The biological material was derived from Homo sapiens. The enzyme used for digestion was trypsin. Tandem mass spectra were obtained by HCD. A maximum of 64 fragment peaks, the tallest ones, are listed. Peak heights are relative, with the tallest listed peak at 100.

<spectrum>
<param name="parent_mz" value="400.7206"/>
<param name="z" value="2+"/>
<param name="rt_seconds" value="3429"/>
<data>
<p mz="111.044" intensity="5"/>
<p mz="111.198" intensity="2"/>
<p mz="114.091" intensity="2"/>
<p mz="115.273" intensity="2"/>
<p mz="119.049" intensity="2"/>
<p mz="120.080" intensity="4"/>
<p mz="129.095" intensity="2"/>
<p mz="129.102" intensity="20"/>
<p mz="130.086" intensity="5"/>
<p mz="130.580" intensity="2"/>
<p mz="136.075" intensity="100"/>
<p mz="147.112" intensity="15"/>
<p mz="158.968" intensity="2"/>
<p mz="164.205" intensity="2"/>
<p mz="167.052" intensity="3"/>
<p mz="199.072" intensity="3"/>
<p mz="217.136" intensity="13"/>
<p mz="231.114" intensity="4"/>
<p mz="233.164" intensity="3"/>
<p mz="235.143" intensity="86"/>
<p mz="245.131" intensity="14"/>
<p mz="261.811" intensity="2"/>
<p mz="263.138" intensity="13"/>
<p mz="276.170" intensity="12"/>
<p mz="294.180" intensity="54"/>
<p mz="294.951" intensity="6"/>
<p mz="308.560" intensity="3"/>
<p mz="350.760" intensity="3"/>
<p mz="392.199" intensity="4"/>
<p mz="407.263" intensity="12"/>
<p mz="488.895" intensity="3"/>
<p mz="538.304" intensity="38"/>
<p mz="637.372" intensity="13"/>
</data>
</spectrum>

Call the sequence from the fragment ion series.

Neutral precursor mass: 799.427 Da, from m/z 400.7206 at charge 2+.

y series, C-terminal residue first, counted from water plus a proton (19.018):
y1 147.112: +128.094 = K
y2 294.180: +147.068 = F
y3 407.263: +113.083 = L/I
y4 538.304: +131.041 = M
y5 637.372: +99.068 = V
Delta mass, final y ion to intact peptide (MH+): 163.06 = Y

Peptide matched to the spectrum: YVMIFK, computed mass 799.430 Da. Note that the steps do not separate L from I.

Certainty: very high, 99%
Ion assignments: 136.075 [Imm-Y], 235.143 [a2], 294.180 [y2], 538.304 [y4], 129.102 [y1-H2O], 147.112 [y1], 245.131 [int MI], 263.138 [b2], 217.136 [int MI-CO], 637.372 [y5], 276.170 [y2-H2O], 407.263 [y3], 130.086 [y1-NH3], 231.114 [int VM], 392.199 [int MIF], 120.080 [Imm-F]